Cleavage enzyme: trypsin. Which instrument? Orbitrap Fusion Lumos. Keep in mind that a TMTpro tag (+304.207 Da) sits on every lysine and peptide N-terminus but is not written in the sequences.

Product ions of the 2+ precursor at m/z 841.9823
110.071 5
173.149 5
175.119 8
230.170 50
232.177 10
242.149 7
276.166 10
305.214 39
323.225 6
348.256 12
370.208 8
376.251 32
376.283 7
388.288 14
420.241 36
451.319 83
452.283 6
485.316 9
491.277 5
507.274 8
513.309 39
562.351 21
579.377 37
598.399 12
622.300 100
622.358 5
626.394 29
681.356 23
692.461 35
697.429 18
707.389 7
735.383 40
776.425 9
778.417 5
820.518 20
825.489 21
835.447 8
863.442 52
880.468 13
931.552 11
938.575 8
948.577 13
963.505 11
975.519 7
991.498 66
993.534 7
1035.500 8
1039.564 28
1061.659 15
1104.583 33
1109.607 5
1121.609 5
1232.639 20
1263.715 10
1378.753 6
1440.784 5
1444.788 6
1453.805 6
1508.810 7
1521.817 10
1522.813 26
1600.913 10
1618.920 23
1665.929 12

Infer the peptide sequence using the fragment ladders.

The precursor appears at m/z 841.9823 with charge 2+; its neutral mass is 1681.950 Da.

y ions: C-terminus first, starting mass water plus a proton (19.018):
y1 451.319: +432.301 = K(+304.21)
y2 579.377: +128.058 = Q
y3 692.461: +113.084 = L/I
y4 820.518: +128.057 = Q
y5 948.577: +128.059 = Q
y6 1061.659: +113.082 = L/I
y8 1263.715: +202.056 = possibly D + S (order not shown)
Remaining mass between the last y ion and MH+: 419.24 = D with the terminal +304.21

b series read N-terminus first; origin at a proton (1.007):
b1 420.241: +419.234 = D with the terminal +304.21
b2 507.274: +87.033 = S
b3 622.300: +115.026 = D
b4 735.383: +113.083 = L/I
b5 863.442: +128.059 = Q
b6 991.498: +128.056 = Q
b7 1104.583: +113.085 = L/I
b8 1232.639: +128.056 = Q
From the end of the b ladder to the whole peptide (MH+, less water): 432.31 = K(+304.21)

The spectrum matches DSDIQQLQK, whose calculated mass is 1681.950 Da. The mass differences alone cannot distinguish L from I.

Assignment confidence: near certain, 99%
Ion assignments: 242.149 is internal IQ | 305.214 is intact tag | 370.208 is internal IQQ | 420.241 is b1 | 451.319 is y1 | 507.274 is b2 | 562.351 is y2-NH3 | 579.377 is y2 | 622.300 is b3 | 692.461 is y3 | 707.389 is a4 | 735.383 is b4 | 820.518 is y4 | 835.447 is a5 | 863.442 is b5 | 931.552 is y5-NH3 | 948.577 is y5 | 963.505 is a6 | 991.498 is b6 | 1061.659 is y6 | 1104.583 is b7 | 1232.639 is b8 | 1263.715 is y8